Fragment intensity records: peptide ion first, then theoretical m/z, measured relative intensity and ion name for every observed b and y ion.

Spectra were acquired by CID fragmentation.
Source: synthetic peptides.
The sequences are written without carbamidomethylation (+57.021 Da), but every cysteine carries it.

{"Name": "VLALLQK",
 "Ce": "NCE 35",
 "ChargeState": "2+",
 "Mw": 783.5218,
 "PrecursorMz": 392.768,
 "peaks": {"147.113": [1, "y1"], "213.160": [31, "b2"], "284.197": [4, "b3"], "343.234": [1, "y6^2+"], "501.340": [6, "y4"], "510.365": [1, "b5"], "572.377": [100, "y5"], "638.424": [2, "b6"], "685.461": [7, "y6"]}}

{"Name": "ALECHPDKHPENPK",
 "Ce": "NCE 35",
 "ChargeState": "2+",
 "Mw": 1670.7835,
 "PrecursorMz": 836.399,
 "peaks": {"244.166": [1, "y2"], "358.208": [12, "y3"], "474.202": [2, "b4"], "487.251": [4, "y4"], "531.272": [2, "y9^2+"], "544.751": [1, "b9^2+"], "584.304": [100, "y5"], "593.277": [2, "b10^2+"], "599.802": [4, "y10^2+"], "611.261": [62, "b5"], "657.798": [2, "b11^2+"], "679.817": [61, "y11^2+"], "708.313": [2, "b6"], "714.820": [93, "b12^2+"], "721.363": [26, "y6"], "744.338": [18, "y12^2+"], "763.346": [15, "b13^2+"], "800.880": [18, "y13^2+"], "823.340": [57, "b7"], "849.458": [47, "y7"], "951.435": [32, "b8"], "964.485": [5, "y8"], "1061.537": [97, "y9"], "1088.494": [9, "b9"], "1198.596": [8, "y10"], "1314.590": [27, "b11"], "1358.627": [3, "y11"], "1428.632": [22, "b12"]}}

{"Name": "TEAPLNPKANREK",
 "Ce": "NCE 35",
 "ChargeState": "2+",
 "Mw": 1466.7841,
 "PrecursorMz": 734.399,
 "peaks": {"231.098": [3, "b2"], "302.135": [2, "b3"], "373.219": [1, "y6^2+"], "399.187": [2, "b4"], "421.746": [2, "y7^2+"], "432.257": [1, "y3"], "461.753": [2, "b9^2+"], "478.767": [4, "y8^2+"], "512.271": [3, "b5"], "535.309": [4, "y9^2+"], "546.299": [8, "y4"], "583.836": [73, "y10^2+"], "596.825": [5, "b11^2+"], "617.337": [16, "y5"], "619.354": [100, "y11^2+"], "626.314": [10, "b6"], "661.347": [12, "b12^2+"], "683.875": [4, "y12^2+"], "745.432": [2, "y6"], "842.484": [48, "y7"], "851.462": [1, "b8"], "922.499": [3, "b9"], "956.527": [14, "y8"], "1036.542": [2, "b10"], "1069.611": [3, "y9"], "1166.664": [9, "y10"], "1237.701": [2, "y11"]}}

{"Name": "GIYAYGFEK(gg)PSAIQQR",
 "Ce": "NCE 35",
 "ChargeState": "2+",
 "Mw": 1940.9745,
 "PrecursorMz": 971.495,
 "peaks": {"303.178": [2, "y2"], "334.176": [3, "b3"], "405.213": [3, "b4"], "431.236": [8, "y3"], "544.320": [7, "y4"], "568.277": [3, "b5"], "585.815": [2, "y9^2+"], "615.357": [4, "y5"], "625.298": [3, "b6"], "659.349": [3, "y10^2+"], "687.860": [4, "y11^2+"], "699.838": [2, "b12^2+"], "702.389": [5, "y6"], "769.392": [12, "y12^2+"], "772.366": [4, "b7"], "799.442": [100, "y7"], "804.910": [9, "y13^2+"], "884.439": [1, "b15^2+"], "886.442": [9, "y14^2+"], "901.409": [8, "b8"], "942.984": [2, "y15^2+"], "1041.580": [28, "y8"], "1143.547": [38, "b9"], "1170.623": [19, "y9"], "1317.691": [9, "y10"], "1327.632": [1, "b11"], "1374.712": [30, "y11"], "1398.669": [4, "b12"], "1511.753": [8, "b13"], "1537.776": [8, "y12"], "1608.813": [1, "y13"], "1639.812": [2, "b14"], "1767.870": [3, "b15"]}}

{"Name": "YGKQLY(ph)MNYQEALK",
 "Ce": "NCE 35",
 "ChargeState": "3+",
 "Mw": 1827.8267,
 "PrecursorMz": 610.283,
 "peaks": {"221.092": [2, "b2"], "260.197": [8, "y2"], "294.671": [1, "y5^2+"], "295.668": [2, "b5^2+"], "331.234": [13, "y3"], "349.187": [4, "b3"], "376.203": [15, "y6^2+"], "417.183": [14, "b6^2+"], "433.224": [7, "y7^2+"], "460.277": [39, "y4"], "477.246": [7, "b4"], "482.704": [12, "b7^2+"], "498.745": [16, "y8^2+"], "539.725": [34, "b8^2+"], "588.335": [81, "y5"], "590.330": [31, "b5"], "620.259": [3, "y9^2+"], "621.257": [15, "b9^2+"], "676.801": [14, "y10^2+"], "685.286": [12, "b10^2+"], "740.831": [15, "y11^2+"], "749.807": [8, "b11^2+"], "751.398": [100, "y6"], "785.326": [12, "b12^2+"], "804.878": [12, "y12^2+"], "833.359": [70, "b6"], "841.868": [11, "b13^2+"], "865.441": [51, "y7"], "964.400": [15, "b7"], "996.482": [16, "y8"], "1078.443": [8, "b8"], "1239.512": [2, "y9"], "1241.506": [2, "b9"]}}

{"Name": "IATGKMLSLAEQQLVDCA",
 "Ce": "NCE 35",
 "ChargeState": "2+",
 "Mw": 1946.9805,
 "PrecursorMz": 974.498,
 "peaks": {"365.113": [21, "y3"], "458.270": [1, "b9^2+"], "464.181": [11, "y4"], "471.293": [6, "b5"], "558.310": [2, "b11^2+"], "577.265": [16, "y5"], "602.333": [15, "b6"], "622.339": [2, "b12^2+"], "686.369": [8, "b13^2+"], "705.324": [24, "y6"], "715.417": [71, "b7"], "742.911": [9, "b14^2+"], "792.445": [14, "b15^2+"], "802.449": [39, "b8"], "803.402": [19, "y14^2+"], "831.913": [7, "y15^2+"], "833.382": [32, "y7"], "849.958": [15, "b16^2+"], "882.437": [37, "y16^2+"], "915.533": [100, "b9"], "917.956": [20, "y17^2+"], "929.974": [39, "b17^2+"], "962.425": [19, "y8"], "986.570": [33, "b10"], "1033.462": [62, "y9"], "1115.613": [40, "b11"], "1146.546": [28, "y10"], "1233.578": [54, "y11"], "1243.672": [31, "b12"], "1346.662": [9, "y12"], "1371.730": [26, "b13"], "1477.703": [6, "y13"], "1484.814": [32, "b14"], "1583.883": [45, "b15"], "1605.797": [1, "y14"], "1698.909": [10, "b16"]}}

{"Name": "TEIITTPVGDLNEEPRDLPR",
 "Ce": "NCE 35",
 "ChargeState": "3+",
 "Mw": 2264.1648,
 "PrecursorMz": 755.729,
 "peaks": {"231.098": [4, "b2"], "344.182": [9, "b3"], "385.256": [1, "y3"], "441.743": [1, "y7^2+"], "457.266": [6, "b4"], "506.265": [2, "y8^2+"], "558.313": [4, "b5"], "563.286": [2, "y9^2+"], "619.828": [7, "y10^2+"], "656.384": [3, "y5"], "659.361": [10, "b6"], "677.341": [2, "y11^2+"], "705.852": [8, "y12^2+"], "803.913": [100, "y14^2+"], "854.437": [35, "y15^2+"], "855.482": [5, "b8"], "883.452": [2, "b16^2+"], "904.961": [71, "y16^2+"], "912.504": [1, "b9"], "940.965": [1, "b17^2+"], "961.503": [42, "y17^2+"], "1011.522": [1, "y8"], "1018.045": [28, "y18^2+"], "1027.531": [1, "b10"], "1046.034": [3, "b19^2+"], "1125.565": [1, "y9"]}}

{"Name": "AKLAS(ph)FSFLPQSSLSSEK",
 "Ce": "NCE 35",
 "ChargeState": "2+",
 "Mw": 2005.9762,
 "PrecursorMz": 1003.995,
 "peaks": {"363.187": [2, "y3"], "384.261": [2, "b4"], "450.219": [4, "y4"], "563.304": [2, "y5"], "635.815": [3, "b11^2+"], "650.336": [3, "y6"], "698.327": [2, "b6"], "737.368": [7, "y7"], "785.359": [1, "b7"], "822.905": [1, "b15^2+"], "847.887": [1, "y15^2+"], "865.426": [2, "y8"], "866.421": [1, "b16^2+"], "904.429": [5, "y16^2+"], "930.943": [6, "b17^2+"], "932.428": [8, "b8"], "962.479": [100, "y9"], "968.477": [3, "y17^2+"], "1045.512": [20, "b9"], "1075.563": [25, "y10"], "1222.631": [9, "y11"], "1270.623": [2, "b11"], "1309.663": [17, "y12"], "1456.732": [9, "y13"], "1557.771": [3, "b14"], "1623.730": [4, "y14"], "1694.767": [2, "y15"]}}

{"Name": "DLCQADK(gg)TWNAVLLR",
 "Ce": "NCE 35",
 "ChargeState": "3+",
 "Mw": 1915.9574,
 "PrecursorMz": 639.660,
 "peaks": {"201.147": [9, "y3^2+"], "229.118": [9, "b2"], "250.681": [1, "y4^2+"], "288.203": [24, "y2"], "343.221": [7, "y6^2+"], "389.149": [24, "b3"], "401.287": [48, "y3"], "436.261": [11, "y7^2+"], "473.208": [6, "b7^2+"], "486.785": [21, "y8^2+"], "500.355": [81, "y4"], "517.208": [11, "b4"], "523.732": [16, "b8^2+"], "571.393": [69, "y5"], "588.245": [32, "b5"], "607.854": [70, "y9^2+"], "616.772": [47, "b9^2+"], "665.367": [46, "y10^2+"], "673.793": [23, "b10^2+"], "685.436": [100, "y6"], "700.886": [60, "y11^2+"], "703.272": [14, "b6"], "709.312": [52, "b11^2+"], "758.846": [26, "b12^2+"], "764.915": [29, "y12^2+"], "815.388": [17, "b13^2+"], "844.930": [60, "y13^2+"], "871.515": [30, "y7"], "901.473": [6, "y14^2+"], "945.409": [16, "b7"], "972.562": [7, "y8"], "1046.457": [16, "b8"], "1232.536": [4, "b9"]}}

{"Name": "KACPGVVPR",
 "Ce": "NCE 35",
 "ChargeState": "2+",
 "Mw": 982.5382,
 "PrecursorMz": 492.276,
 "peaks": {"175.119": [3, "y1"], "200.139": [4, "b2"], "272.172": [11, "y2"], "312.695": [4, "y6^2+"], "360.170": [19, "b3"], "371.240": [13, "y3"], "392.710": [25, "y7^2+"], "405.221": [2, "b8^2+"], "428.229": [2, "y8^2+"], "457.223": [2, "b4"], "470.309": [11, "y4"], "514.244": [1, "b5"], "527.330": [9, "y5"], "613.313": [6, "b6"], "624.383": [100, "y6"], "712.381": [8, "b7"], "784.413": [31, "y7"], "809.434": [2, "b8"], "855.451": [39, "y8"]}}

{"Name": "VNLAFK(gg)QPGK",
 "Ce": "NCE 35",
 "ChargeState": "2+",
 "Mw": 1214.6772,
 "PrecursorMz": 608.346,
 "peaks": {"204.134": [4, "y2"], "214.119": [30, "b2"], "301.187": [66, "y3"], "327.203": [36, "b3"], "398.240": [17, "b4"], "409.730": [8, "y6^2+"], "429.246": [25, "y4"], "445.248": [1, "y7^2+"], "501.790": [54, "y8^2+"], "545.308": [18, "b5"], "558.812": [20, "y9^2+"], "671.383": [56, "y5"], "787.446": [28, "b6"], "818.452": [100, "y6"], "889.489": [72, "y7"], "915.505": [53, "b7"], "1002.573": [25, "y8"], "1012.557": [3, "b8"], "1069.579": [6, "b9"]}}

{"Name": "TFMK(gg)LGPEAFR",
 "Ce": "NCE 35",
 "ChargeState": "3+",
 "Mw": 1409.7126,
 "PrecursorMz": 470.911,
 "peaks": {"249.123": [18, "b2"], "310.164": [30, "y5^2+"], "322.187": [2, "y2"], "338.674": [16, "y6^2+"], "368.197": [2, "b5^2+"], "380.164": [3, "b3"], "393.224": [6, "y3"], "395.216": [5, "y7^2+"], "396.707": [8, "b6^2+"], "445.234": [2, "b7^2+"], "509.755": [2, "b8^2+"], "516.285": [11, "y8^2+"], "522.267": [4, "y4"], "545.273": [1, "b9^2+"], "581.805": [100, "y9^2+"], "619.320": [12, "y5"], "622.302": [3, "b4"], "655.340": [5, "y10^2+"], "676.341": [6, "y6"], "735.386": [7, "b5"], "789.425": [2, "y7"], "792.407": [7, "b6"]}}

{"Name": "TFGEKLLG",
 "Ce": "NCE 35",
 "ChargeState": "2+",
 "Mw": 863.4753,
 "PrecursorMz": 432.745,
 "peaks": {"189.123": [2, "y2"], "249.123": [36, "b2"], "302.207": [4, "y3"], "306.145": [2, "b3"], "382.221": [3, "y7^2+"], "395.229": [21, "b7^2+"], "559.345": [2, "y5"], "563.282": [1, "b5"], "616.366": [100, "y6"], "676.366": [7, "b6"], "763.435": [2, "y7"], "789.451": [3, "b7"]}}